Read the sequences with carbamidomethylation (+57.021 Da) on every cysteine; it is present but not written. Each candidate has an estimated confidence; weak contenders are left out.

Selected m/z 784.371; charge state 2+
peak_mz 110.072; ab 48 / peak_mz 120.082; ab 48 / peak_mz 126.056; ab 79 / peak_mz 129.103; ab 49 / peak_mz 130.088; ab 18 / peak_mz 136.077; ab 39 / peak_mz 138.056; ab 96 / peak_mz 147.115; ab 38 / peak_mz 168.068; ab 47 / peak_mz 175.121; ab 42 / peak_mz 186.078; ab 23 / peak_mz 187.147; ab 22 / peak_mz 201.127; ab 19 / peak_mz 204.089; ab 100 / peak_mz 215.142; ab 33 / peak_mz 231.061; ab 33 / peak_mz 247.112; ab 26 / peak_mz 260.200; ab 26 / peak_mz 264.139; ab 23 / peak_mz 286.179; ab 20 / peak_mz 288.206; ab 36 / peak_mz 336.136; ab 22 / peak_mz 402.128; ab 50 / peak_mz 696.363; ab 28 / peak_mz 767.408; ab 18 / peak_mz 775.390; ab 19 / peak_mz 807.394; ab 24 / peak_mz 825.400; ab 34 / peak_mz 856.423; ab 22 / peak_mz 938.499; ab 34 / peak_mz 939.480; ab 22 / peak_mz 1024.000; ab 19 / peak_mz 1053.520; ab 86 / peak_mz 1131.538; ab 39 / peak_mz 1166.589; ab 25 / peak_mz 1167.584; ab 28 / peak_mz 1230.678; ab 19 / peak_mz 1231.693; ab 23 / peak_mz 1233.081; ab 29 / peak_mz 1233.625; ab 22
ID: DDGNIDLESDSFLK (prob. 0.99)
Modifications: none | Theoretical neutral mass: 1566.7049 Da | Matched intensity: 36% | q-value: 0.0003 | Taxon: Homo sapiens | Neutral mass: 1566.727 Da
Fragment assignments:
- F immonium, 120.082
- y1-H2O, 129.103
- y1-NH3, 130.088
- y1, 147.115
- b2, 231.061
- y2, 260.200
- b4, 402.128
- y6, 696.363
- y7-H2O, 807.394
- y7, 825.400
- y8, 938.499
- y9, 1053.520
- y10, 1166.589
- y10 13C, 1167.584

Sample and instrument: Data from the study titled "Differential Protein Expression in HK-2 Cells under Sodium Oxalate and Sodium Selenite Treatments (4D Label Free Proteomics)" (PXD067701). The sample material stems from Homo sapiens. Sample details: strain: HK-2; material: cells; treatment: sodium oxalate. Protein cleavage by trypsin. Data were collected with HCD fragmentation on Q Exactive.